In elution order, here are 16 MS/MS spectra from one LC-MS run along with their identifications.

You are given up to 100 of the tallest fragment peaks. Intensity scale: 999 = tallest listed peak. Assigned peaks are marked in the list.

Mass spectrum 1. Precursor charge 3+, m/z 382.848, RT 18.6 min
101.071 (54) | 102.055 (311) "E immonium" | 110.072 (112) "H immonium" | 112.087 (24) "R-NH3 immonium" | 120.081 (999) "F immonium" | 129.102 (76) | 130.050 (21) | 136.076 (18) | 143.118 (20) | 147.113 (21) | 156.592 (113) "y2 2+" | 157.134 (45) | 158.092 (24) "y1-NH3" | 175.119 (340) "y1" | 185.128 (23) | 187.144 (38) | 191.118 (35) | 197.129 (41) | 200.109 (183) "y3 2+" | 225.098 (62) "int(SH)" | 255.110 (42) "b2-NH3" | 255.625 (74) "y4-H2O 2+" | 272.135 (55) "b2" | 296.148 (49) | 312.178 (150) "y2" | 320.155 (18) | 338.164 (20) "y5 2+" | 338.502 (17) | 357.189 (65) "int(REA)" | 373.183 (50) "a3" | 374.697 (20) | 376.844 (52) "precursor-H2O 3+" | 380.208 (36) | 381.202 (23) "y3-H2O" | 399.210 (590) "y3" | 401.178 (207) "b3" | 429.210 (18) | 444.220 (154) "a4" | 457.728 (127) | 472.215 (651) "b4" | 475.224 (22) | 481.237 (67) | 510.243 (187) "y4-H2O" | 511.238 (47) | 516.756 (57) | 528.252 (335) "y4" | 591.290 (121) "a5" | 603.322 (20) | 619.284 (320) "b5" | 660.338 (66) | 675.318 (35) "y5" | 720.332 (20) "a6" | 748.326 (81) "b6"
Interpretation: DREAFESHR (confidence 0.99)
Backbone bonds with an ion: 7 of 8
Residues whose order the peaks leave open: D1-R2

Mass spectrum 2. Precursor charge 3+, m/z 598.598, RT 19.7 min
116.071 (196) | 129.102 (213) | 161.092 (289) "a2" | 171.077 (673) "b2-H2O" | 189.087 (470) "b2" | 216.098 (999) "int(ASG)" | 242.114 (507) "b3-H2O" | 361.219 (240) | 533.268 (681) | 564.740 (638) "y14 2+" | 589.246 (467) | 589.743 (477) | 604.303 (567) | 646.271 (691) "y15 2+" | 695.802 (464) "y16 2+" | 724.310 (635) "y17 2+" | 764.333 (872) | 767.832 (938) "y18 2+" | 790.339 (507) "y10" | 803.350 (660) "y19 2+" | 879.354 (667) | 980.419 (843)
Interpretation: STASGVYGGSHGAGGGGDSGR (confidence 0.90)
Backbone bonds with an ion: 7 of 20
Residues whose order the peaks leave open: S1-T2, G8-H11, G12-R21

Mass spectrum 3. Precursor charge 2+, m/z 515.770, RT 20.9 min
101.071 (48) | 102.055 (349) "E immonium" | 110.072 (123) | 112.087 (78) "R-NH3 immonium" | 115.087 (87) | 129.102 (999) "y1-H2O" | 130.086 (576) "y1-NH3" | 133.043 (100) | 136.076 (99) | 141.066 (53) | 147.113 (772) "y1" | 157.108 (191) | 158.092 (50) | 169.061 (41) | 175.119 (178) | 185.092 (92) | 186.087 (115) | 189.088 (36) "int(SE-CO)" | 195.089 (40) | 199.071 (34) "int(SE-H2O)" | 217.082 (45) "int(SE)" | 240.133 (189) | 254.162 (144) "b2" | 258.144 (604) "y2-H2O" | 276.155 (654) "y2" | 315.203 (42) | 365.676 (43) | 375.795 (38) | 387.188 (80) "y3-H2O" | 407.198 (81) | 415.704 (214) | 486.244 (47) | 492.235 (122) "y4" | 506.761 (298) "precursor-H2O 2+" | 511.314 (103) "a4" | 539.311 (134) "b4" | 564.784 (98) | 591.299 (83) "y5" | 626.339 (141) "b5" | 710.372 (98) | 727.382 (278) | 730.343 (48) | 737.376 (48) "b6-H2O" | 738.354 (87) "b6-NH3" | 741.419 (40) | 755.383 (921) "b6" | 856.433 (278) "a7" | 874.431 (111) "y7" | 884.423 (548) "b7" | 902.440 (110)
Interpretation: RPWVSEEK (confidence 0.99)
Backbone bonds with an ion: 7 of 7
Residues whose order the peaks leave open: none

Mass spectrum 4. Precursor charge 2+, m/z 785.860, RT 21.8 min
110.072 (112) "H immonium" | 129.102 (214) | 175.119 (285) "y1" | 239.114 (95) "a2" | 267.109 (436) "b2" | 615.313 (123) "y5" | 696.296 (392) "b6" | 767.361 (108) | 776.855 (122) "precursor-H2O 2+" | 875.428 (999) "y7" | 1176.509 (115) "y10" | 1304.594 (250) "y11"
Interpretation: HEKDADPYPEVDR (confidence 0.90)
Backbone bonds with an ion: 5 of 12
Residues whose order the peaks leave open: H1-E2, D4-D6, P7-Y8, P9-D12

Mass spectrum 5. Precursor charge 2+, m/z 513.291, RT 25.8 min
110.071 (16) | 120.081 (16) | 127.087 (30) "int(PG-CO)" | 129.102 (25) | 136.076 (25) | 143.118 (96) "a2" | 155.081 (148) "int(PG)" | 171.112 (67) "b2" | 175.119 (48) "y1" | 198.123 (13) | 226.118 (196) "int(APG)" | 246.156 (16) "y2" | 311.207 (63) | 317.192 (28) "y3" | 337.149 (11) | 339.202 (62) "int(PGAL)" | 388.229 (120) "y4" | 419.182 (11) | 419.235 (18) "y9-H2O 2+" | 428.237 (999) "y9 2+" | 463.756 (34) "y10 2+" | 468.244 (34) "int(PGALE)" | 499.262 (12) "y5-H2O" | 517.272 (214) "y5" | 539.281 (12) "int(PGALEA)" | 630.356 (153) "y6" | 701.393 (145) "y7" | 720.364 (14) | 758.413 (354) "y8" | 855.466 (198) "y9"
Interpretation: VAPGALEAAAR (confidence 0.99)
Backbone bonds with an ion: 10 of 10
Residues whose order the peaks leave open: none

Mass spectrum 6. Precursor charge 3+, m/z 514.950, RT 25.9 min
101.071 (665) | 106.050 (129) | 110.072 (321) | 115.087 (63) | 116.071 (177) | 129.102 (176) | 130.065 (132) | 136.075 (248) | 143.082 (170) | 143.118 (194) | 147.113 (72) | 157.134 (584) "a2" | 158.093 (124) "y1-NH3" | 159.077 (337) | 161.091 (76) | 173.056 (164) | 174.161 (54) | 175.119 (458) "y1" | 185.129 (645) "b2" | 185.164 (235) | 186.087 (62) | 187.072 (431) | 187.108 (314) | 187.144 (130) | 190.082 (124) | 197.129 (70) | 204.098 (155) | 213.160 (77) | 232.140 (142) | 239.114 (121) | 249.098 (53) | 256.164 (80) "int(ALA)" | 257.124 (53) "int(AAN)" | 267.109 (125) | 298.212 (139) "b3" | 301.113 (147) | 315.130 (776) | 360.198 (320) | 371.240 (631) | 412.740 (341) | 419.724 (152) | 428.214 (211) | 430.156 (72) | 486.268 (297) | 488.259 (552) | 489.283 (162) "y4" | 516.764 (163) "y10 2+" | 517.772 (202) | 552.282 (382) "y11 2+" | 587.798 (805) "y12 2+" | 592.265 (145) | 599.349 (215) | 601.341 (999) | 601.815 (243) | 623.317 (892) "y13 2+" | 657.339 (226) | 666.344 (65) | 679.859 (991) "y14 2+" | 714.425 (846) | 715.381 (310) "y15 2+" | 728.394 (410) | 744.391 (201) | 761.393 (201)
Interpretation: LALAAANAVSGDGTRR (confidence 0.99)
Backbone bonds with an ion: 8 of 15
Residues whose order the peaks leave open: N7-D12, G13-R15

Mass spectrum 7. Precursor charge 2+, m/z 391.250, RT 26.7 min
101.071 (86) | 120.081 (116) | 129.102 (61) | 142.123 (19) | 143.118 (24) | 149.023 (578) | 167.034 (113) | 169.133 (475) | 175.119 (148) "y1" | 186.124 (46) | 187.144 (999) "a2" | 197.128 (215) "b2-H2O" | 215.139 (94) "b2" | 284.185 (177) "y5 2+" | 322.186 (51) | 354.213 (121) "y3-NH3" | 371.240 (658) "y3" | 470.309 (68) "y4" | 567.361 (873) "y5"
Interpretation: TIPVPVR (confidence 0.95)
Backbone bonds with an ion: 4 of 6
Residues whose order the peaks leave open: T1-I2, P5-V6

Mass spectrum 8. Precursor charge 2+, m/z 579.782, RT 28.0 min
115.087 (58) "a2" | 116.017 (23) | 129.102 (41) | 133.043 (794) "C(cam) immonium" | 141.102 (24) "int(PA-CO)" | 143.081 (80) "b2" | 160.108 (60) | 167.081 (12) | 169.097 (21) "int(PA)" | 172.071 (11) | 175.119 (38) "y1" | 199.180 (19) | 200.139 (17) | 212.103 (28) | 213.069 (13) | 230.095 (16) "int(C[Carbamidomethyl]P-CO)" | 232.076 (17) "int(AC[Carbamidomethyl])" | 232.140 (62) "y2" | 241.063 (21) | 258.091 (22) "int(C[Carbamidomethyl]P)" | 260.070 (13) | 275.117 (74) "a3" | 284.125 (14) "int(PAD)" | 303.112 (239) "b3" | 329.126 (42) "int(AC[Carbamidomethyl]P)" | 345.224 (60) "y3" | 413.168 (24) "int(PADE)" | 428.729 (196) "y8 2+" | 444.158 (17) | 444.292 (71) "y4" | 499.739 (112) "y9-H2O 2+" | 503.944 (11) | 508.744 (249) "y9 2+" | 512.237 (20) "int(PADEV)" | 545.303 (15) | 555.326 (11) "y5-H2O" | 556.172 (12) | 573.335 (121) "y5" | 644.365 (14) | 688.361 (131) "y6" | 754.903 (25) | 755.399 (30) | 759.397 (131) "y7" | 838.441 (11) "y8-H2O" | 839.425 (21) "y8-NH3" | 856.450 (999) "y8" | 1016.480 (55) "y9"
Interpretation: AAC[Carbamidomethyl]PADEVLGR (confidence 0.99)
Backbone bonds with an ion: 9 of 10
Residues whose order the peaks leave open: none

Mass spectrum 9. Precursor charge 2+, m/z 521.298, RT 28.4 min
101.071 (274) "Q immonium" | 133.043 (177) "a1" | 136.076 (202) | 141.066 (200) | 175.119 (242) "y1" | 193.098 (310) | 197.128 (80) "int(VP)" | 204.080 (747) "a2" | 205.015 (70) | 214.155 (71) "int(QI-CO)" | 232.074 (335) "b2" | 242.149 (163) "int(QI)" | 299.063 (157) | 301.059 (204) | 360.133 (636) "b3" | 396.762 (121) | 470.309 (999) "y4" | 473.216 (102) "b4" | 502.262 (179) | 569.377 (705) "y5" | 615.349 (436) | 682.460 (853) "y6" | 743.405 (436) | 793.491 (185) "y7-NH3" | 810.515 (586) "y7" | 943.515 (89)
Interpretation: C[Carbamidomethyl]AQIVPVVR (confidence 0.99)
Backbone bonds with an ion: 5 of 8
Residues whose order the peaks leave open: C1-A2, P6-V8

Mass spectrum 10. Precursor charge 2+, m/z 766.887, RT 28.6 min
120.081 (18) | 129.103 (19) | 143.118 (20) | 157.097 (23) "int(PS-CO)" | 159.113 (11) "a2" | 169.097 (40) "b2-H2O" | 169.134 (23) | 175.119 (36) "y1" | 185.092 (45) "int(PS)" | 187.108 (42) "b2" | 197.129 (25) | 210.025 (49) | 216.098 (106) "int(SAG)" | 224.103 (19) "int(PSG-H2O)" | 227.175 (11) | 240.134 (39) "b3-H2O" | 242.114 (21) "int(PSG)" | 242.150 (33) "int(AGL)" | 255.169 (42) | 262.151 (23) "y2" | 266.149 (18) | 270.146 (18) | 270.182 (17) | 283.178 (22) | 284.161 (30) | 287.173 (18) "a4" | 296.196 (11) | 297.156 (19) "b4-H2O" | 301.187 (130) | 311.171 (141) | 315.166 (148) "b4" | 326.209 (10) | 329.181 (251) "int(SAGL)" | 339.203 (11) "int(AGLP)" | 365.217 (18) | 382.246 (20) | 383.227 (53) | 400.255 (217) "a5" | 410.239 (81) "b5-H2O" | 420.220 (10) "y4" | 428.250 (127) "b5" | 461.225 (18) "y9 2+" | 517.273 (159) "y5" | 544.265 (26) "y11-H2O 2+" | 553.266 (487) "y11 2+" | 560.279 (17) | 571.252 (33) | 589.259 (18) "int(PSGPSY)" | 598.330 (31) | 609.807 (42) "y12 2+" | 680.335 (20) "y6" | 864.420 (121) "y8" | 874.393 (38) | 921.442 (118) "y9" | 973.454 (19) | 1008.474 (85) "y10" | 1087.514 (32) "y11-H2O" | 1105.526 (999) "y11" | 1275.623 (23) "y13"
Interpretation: VSAGLPSGPSYPSASR (confidence 0.99)
Backbone bonds with an ion: 12 of 15
Residues whose order the peaks leave open: V1-S2, P9-S10, S13-A14

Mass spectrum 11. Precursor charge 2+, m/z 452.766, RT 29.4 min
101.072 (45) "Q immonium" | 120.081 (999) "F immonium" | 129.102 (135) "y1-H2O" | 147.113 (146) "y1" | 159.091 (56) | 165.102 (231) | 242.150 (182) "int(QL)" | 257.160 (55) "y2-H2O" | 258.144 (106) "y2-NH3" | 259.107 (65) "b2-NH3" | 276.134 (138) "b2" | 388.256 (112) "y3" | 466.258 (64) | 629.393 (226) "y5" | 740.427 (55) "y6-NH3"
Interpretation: FQLQIQK (confidence 0.90)
Backbone bonds with an ion: 3 of 6
Residues whose order the peaks leave open: F1-Q2, L3-Q4, I5-Q6

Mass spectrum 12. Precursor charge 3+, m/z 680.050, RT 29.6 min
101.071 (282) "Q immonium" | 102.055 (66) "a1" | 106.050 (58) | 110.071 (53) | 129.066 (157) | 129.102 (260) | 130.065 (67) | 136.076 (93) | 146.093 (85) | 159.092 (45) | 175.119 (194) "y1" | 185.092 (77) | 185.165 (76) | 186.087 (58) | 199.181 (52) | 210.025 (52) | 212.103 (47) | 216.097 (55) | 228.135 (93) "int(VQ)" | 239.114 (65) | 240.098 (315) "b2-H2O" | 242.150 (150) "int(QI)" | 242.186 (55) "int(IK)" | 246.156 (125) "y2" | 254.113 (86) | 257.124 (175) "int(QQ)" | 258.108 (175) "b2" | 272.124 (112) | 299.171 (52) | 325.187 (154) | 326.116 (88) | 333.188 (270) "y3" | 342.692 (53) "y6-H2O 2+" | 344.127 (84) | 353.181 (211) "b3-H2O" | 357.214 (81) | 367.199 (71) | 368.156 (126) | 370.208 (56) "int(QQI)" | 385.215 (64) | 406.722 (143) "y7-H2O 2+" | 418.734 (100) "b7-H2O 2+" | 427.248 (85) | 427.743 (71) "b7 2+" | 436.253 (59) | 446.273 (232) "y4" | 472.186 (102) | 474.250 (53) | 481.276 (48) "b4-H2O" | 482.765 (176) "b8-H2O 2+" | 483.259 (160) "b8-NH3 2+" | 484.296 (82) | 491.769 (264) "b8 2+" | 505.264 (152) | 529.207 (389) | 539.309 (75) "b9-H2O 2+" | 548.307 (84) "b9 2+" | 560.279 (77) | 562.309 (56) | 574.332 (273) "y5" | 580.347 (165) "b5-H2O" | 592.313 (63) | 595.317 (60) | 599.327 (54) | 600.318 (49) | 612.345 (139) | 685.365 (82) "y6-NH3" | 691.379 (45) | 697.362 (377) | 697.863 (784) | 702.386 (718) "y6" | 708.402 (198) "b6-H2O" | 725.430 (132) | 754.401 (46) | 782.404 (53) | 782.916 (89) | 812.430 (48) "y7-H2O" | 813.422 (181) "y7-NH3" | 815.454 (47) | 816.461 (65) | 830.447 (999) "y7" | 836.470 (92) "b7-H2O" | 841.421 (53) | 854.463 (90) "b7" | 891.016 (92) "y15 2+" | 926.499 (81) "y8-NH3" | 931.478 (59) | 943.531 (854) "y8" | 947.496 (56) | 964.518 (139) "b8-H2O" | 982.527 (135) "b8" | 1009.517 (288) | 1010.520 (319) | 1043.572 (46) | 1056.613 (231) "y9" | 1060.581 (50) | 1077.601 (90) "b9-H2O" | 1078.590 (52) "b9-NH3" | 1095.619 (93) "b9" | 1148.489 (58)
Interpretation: EQIKVQQQIIQQQLSAR (confidence 0.99)
Backbone bonds with an ion: 11 of 16
Residues whose order the peaks leave open: E1-Q2, I3-Q7

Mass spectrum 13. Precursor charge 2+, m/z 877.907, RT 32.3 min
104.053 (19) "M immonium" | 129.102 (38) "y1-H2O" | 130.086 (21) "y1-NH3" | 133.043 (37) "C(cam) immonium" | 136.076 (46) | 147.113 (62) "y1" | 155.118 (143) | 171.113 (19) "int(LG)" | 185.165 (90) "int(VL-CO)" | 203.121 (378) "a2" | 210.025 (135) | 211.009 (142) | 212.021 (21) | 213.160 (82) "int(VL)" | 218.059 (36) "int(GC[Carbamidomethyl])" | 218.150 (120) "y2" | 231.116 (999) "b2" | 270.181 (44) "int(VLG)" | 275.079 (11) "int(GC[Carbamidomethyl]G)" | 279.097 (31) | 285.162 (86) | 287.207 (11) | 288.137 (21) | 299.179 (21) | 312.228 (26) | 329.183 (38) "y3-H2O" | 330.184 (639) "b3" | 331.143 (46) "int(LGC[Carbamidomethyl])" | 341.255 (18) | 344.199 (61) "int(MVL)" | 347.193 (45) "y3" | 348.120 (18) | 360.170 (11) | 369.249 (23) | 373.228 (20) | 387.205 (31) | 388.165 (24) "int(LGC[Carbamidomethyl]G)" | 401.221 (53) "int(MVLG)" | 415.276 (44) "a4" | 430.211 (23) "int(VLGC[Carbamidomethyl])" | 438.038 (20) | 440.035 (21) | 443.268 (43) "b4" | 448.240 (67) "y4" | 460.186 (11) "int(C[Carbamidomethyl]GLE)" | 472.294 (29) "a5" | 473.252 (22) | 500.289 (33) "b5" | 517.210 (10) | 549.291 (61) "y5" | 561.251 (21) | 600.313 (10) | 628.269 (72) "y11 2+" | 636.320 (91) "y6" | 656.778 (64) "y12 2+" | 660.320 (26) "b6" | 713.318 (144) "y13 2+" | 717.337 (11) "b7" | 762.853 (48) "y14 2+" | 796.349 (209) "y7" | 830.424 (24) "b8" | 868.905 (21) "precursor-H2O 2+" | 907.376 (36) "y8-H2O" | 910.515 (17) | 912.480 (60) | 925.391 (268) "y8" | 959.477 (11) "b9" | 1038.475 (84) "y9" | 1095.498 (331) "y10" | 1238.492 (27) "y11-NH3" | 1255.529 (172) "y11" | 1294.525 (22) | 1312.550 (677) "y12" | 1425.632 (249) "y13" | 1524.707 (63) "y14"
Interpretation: VMVLGC[Carbamidomethyl]GLEC[Carbamidomethyl]STTEAK (confidence 0.99)
Backbone bonds with an ion: 14 of 15
Residues whose order the peaks leave open: V1-M2

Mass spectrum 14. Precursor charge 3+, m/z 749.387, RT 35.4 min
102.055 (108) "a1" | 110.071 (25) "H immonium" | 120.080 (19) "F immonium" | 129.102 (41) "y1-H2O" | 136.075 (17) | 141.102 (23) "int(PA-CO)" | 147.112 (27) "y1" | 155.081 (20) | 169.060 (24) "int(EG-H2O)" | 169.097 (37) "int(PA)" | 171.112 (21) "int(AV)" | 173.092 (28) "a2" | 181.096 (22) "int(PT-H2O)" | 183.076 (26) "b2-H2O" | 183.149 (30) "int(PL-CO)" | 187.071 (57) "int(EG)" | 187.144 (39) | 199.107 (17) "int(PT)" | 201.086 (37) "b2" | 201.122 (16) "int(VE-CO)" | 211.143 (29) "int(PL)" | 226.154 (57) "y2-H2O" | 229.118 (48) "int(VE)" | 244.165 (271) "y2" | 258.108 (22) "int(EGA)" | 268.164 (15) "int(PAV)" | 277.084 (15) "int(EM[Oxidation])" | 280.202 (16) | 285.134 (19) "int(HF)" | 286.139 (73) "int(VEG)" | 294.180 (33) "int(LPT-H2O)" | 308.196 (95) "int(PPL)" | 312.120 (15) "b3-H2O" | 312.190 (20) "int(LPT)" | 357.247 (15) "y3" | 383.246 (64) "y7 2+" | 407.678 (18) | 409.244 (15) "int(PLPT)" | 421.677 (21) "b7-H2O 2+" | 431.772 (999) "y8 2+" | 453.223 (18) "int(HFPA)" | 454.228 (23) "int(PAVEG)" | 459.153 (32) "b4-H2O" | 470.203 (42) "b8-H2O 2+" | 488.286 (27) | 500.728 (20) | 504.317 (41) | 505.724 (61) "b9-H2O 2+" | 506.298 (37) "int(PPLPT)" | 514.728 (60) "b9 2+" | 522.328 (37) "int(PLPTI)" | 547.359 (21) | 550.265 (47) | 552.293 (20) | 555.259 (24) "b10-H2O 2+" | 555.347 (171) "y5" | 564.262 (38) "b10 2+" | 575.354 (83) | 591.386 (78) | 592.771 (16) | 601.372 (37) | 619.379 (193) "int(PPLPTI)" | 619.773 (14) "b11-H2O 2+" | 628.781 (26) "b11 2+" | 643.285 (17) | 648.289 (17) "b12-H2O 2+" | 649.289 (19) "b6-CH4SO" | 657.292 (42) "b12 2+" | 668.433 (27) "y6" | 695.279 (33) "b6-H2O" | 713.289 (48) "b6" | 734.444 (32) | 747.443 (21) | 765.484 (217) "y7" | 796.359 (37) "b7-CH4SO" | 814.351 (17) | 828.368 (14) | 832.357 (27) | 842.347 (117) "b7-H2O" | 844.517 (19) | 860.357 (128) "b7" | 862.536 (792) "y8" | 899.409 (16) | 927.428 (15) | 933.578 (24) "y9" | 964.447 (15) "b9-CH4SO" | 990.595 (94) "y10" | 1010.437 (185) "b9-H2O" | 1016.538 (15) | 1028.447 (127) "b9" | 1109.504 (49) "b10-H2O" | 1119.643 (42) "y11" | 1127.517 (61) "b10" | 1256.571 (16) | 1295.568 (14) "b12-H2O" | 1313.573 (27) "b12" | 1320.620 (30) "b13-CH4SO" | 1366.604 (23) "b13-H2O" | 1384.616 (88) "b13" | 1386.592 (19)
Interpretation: EAEM[Oxidation]VHFPAVEGAPPLPTIPK (confidence 0.99)
Backbone bonds with an ion: 14 of 20
Residues whose order the peaks leave open: E1-A2, E3-H6, P8-A9, P17-T18

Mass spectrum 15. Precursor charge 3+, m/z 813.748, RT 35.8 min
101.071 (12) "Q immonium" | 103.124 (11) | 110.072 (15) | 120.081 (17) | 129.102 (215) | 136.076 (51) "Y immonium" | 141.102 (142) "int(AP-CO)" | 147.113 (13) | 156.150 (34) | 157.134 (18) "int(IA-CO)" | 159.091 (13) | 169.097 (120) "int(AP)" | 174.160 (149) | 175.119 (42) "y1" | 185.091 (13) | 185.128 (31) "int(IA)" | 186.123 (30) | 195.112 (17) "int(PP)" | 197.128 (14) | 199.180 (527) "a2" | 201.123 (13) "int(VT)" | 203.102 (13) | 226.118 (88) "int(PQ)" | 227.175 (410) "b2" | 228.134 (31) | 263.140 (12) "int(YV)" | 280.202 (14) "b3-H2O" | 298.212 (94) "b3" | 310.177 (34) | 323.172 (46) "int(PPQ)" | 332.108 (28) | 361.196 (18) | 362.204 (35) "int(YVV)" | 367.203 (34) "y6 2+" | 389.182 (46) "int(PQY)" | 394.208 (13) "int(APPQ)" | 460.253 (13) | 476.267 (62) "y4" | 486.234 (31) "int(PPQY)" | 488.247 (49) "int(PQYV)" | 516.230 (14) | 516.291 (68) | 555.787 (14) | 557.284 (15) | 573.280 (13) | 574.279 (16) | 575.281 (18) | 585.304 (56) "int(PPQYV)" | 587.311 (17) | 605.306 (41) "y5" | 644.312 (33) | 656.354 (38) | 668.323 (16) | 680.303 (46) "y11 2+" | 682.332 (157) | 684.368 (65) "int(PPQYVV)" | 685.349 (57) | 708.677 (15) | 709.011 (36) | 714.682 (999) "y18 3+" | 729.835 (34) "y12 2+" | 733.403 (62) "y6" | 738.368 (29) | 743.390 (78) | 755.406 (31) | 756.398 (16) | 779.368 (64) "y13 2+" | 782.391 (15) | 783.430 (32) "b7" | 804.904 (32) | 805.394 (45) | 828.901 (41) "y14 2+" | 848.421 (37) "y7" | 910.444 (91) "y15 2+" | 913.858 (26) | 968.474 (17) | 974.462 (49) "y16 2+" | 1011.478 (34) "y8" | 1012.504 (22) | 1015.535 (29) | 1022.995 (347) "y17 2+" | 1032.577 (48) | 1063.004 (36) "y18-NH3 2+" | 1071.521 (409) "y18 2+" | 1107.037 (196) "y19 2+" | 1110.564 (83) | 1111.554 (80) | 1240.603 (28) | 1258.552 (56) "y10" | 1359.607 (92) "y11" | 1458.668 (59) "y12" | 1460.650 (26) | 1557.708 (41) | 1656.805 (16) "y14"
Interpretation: LIAPPQYVVVTSC[Carbamidomethyl]YDKELGMR (confidence 0.99)
Backbone bonds with an ion: 16 of 20
Residues whose order the peaks leave open: S12-C13, L18-M20

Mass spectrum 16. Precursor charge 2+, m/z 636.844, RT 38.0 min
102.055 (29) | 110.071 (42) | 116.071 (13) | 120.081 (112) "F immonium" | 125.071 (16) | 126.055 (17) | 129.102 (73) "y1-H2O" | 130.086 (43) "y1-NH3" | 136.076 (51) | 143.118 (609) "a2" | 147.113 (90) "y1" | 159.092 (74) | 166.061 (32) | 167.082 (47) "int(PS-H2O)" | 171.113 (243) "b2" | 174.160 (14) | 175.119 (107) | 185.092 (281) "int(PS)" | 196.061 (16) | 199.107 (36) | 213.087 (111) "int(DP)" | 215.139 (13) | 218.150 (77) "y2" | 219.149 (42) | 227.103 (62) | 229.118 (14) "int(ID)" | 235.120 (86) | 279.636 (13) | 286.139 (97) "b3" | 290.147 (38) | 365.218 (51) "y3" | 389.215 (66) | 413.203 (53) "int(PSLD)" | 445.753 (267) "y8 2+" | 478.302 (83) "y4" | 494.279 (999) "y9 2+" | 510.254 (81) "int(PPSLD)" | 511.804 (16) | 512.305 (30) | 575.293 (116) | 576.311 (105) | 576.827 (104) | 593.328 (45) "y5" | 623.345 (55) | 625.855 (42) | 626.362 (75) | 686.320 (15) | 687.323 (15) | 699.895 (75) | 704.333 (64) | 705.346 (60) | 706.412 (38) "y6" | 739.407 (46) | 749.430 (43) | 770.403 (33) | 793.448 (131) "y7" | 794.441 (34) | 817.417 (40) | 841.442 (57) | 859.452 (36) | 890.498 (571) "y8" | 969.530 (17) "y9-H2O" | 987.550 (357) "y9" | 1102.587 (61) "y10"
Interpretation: GIDPPSLDLFAK (confidence 0.99)
Backbone bonds with an ion: 10 of 11
Residues whose order the peaks leave open: G1-I2

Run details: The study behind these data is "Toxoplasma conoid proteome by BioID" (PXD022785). Organism(s): Toxoplasma gondii RH. The study sought to identify conoid-associated proteins in Toxoplasma gondii tachyzoites by proximity biotinylation (BioID). Three apical bait proteins (SAS6L, RNG2, MORN3) were fused to the biotin ligase BirA*, and streptavidin-enriched proteins were compared with those from the untagged parental line by label-free spectral counting. The sample: strain: RH Δku80 TATi; material: tachyzoites; treatment: biotin; dose: 150 µM; time: 24 h; medium: ED1 medium in human foreskin fibroblasts; extract: streptavidin pulldown. The enzyme used for digestion was trypsin. Instrument = Q Exactive.